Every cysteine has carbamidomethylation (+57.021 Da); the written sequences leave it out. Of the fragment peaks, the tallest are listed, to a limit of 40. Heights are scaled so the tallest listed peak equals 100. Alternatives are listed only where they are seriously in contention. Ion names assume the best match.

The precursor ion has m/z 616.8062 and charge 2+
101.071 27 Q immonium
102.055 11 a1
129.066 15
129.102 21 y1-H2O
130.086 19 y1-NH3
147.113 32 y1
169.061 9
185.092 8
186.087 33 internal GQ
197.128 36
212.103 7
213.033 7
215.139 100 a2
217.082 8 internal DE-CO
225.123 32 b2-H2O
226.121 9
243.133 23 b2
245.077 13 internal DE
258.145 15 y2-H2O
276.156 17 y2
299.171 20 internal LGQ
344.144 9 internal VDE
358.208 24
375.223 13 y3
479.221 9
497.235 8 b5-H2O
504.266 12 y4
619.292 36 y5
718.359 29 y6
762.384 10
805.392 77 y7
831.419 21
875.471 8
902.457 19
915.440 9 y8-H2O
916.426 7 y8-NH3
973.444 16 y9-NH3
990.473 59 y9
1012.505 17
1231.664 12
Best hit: ELGQSVDEVEK (almost certain)
Chemical formula: C51H85N13O22 | Calculated mass: 1231.5932 Da | Precursor mass error: +3.8 ppm | Explained intensity: 75% | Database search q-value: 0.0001 | Organism: Danio rerio | Observed mass: 1231.598 Da

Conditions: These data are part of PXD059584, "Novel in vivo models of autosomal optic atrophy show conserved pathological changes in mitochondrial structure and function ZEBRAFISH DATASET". Species sampled: Danio rerio. Experimental condition: material: larval heads. The proteins were cleaved with trypsin. Measurements were performed with Q Exactive as the instrument. The peak lists were processed by MaxQuant, which moves fragments of known charge to their 1+ m/z.